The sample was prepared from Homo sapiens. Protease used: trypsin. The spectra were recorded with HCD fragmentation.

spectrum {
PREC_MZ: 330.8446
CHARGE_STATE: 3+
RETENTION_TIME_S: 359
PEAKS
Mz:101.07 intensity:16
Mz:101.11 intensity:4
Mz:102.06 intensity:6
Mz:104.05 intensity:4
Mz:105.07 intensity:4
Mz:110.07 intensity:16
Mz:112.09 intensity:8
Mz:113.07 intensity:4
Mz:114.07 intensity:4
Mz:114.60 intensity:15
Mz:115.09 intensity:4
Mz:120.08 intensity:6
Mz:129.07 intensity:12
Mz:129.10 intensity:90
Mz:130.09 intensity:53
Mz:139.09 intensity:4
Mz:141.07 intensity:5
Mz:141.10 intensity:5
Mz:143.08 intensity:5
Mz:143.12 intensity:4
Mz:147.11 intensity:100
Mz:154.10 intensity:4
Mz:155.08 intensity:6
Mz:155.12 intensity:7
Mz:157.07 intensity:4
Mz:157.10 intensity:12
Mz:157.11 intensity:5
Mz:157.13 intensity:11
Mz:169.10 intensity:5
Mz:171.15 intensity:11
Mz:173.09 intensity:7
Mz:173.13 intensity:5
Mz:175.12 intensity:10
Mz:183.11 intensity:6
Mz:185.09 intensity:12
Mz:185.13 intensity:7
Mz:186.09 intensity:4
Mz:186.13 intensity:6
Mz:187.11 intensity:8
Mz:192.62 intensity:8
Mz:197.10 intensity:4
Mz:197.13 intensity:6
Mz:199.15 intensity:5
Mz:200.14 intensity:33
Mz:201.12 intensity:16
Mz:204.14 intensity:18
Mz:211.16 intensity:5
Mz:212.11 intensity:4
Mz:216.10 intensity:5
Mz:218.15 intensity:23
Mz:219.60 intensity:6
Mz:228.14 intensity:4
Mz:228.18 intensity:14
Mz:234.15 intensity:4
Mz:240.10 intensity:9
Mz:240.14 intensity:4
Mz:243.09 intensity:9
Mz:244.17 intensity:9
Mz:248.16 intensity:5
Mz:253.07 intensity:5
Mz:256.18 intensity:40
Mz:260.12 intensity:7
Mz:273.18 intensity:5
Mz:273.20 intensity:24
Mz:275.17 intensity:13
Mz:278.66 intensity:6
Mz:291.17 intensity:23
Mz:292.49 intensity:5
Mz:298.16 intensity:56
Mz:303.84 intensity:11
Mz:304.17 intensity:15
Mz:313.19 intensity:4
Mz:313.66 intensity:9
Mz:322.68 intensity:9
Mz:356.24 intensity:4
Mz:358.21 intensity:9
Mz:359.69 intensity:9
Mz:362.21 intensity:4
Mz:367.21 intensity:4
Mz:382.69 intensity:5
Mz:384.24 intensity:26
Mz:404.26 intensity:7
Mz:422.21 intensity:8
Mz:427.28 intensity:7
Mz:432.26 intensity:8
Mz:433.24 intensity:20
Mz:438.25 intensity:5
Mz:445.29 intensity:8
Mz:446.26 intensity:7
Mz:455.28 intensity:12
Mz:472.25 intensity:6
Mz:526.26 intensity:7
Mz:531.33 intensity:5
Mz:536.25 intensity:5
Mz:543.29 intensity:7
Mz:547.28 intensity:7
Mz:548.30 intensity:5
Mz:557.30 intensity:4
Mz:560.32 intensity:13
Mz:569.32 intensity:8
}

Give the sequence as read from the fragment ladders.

Since the precursor at m/z 330.8446 has charge 3+, its neutral mass is 989.512 Da.

y series, reading in from the C-terminus, initial value water plus a proton (19.018):
y1 147.11: +128.09 = K
y2 218.15: +71.04 = A
y3 275.17: +57.02 = G
y4 422.21: +147.04 = M(+15.99)
y5 536.25: +114.04 = N
From the end of the y ladder to the whole peptide (MH+): 454.27 = a gap, left open

For the b series, read from the N-terminus and start from a proton (1.007):
b2 256.18: +255.17 = a gap that fits R + V (order open)
b3 384.24: +128.06 = Q
b4 455.28: +71.04 = A
b5 569.32: +114.04 = N

Partial sequence: <255.17>QANM(ox)GAK.

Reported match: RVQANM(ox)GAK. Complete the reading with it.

255.17 Da is RV, whose residues add up to 255.170.
Calculated mass 989.508 Da; observed 989.512 Da.

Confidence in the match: 99%
Marked peaks: 147.11 [y1] | 129.10 [y1-H2O] | 130.09 [y1-NH3] | 256.18 [b2] | 200.14 [y2-H2O] | 384.24 [b3] | 218.15 [y2] | 201.12 [y2-NH3] | 101.07 [immonium Q] | 228.18 [a2] | 275.17 [y3] | 455.28 [b4] | 358.21 [y4-CH4SO] | 192.62 [b3²⁺] | 112.09 [immonium R-NH3] | 569.32 [b5] | 422.21 [y4] | 260.12 [y5-NH3²⁺] | 427.28 [a4] | 543.29 [y6-CH4SO] | 472.25 [y5-CH4SO] | 120.08 [b2-NH3²⁺] | 536.25 [y5] | 438.25 [b4-NH3] | 367.21 [b3-NH3] | 356.24 [a3] | 104.05 [immonium M] | 101.11 [immonium K]